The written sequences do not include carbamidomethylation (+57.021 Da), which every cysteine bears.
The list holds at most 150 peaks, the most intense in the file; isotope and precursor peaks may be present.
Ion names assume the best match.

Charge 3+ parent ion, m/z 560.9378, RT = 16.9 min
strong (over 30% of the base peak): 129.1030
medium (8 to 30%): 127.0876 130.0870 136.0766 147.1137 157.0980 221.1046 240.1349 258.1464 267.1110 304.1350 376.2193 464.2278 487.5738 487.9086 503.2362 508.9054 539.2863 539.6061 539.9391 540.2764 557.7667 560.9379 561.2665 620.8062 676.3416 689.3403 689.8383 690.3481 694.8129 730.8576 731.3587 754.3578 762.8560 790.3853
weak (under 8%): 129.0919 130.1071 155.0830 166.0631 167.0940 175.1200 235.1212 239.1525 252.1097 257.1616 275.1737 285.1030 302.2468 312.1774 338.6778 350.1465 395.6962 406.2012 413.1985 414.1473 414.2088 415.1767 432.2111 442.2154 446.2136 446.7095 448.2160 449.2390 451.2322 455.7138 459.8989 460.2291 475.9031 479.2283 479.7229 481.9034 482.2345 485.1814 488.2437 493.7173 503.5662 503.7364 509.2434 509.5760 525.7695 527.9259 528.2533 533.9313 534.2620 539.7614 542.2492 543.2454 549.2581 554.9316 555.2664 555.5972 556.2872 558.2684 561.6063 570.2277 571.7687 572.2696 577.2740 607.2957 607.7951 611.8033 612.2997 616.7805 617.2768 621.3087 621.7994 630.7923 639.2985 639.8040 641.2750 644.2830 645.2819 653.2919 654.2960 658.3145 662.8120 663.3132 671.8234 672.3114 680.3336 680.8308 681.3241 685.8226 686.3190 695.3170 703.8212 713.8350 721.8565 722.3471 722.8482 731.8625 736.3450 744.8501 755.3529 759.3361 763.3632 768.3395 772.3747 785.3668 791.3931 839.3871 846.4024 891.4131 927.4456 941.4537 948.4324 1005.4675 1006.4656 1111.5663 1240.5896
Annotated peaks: 129.1030 [a2], 130.0870 [y1-NH3], 130.1071 [a2 M+1], 136.0766 [immonium Y], 147.1137 [y1], 157.0980 [b2], 221.1046 [b4(2+)], 240.1349 [b3-CH4SO], 252.1097 [int(HN)], 257.1616 [y2-H2O], 258.1464 [y2-NH3], 267.1110 [int(HE)], 275.1737 [y2], 285.1030 [int(M[Oxidation]H)], 304.1350 [b3], 338.6778 [y5(2+)], 376.2193 [y3], 395.6962 [y6(2+)], 414.1473 [int(M[Oxidation]HE)], 415.1767 [int(NHY)], 446.2136 [b8(2+)], 451.2322 [int(HEAL)], 455.7138 [y7-NH3(2+)], 459.8989 [y11(3+)], 460.2291 [y11(3+) M+1], 464.2278 [y7(2+)], 485.1814 [int(M[Oxidation]HEA)], 503.2362 [b9(2+)], 503.7364 [b9(2+) M+1], 508.9054 [y12(3+)], 509.2434 [y12(3+) M+1], 509.5760 [y12(3+) M+2], 539.2863 [y4], 539.6061 [precursor-CH4SO(3+)], 539.9391 [precursor-CH4SO(3+) M+1], 540.2764 [precursor-CH4SO(3+) M+2], 554.9316 [precursor-H2O(3+)], 555.2664 [precursor-NH3(3+)], 555.5972 [precursor-NH3(3+) M+1], 556.2872 [y9(2+)], 560.9379 [precursor(3+)], 570.2277 [b5], 571.7687 [b10(2+)], 572.2696 [b10(2+) M+1], 577.2740 [b6-CH4SO], 611.8033 [y10-H2O(2+)], 612.2997 [y10-H2O(2+) M+1], 620.8062 [y10(2+)], 621.3087 [y10(2+) M+1], 641.2750 [b6], 644.2830 [b11-H2O(2+)], 653.2919 [b11(2+)], 676.3416 [y5], 680.3336 [y11-H2O(2+)], 680.8308 [y11-NH3(2+)], 689.3403 [y11(2+)], 689.8383 [y11(2+) M+1], 694.8129 [b12-H2O(2+)], 695.3170 [b12-H2O(2+) M+1], 703.8212 [b12(2+)], 730.8576 [y12-CH4SO(2+)], 731.3587 [y12-CH4SO(2+) M+1], 731.8625 [y12-CH4SO(2+) M+2], 736.3450 [b7-H2O], 754.3578 [b7], 759.3361 [b13-NH3(2+)], 762.8560 [y12(2+)], 763.3632 [y12(2+) M+1], 772.3747 [y6-H2O], 790.3853 [y6], 791.3931 [y6 M+1], 891.4131 [b8], 927.4456 [y7], 1005.4675 [b9], 1006.4656 [b9 M+1], 1111.5663 [y9]
ID: GVM[Oxidation]HEALHNHYTQK - 99%
From protein: Immunoglobulin gamma 1 heavy chain constant region (IGHC1, Q95M34)
Position in protein: 316-329
Organism: Equus caballus
Specificity: one end was not made by the enzyme
Stretches of unproven order: G1-V2

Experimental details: The sample was taken from Equus caballus. The protease used was trypsin. Tandem mass spectra were obtained on Q Exactive HF by means of HCD fragmentation.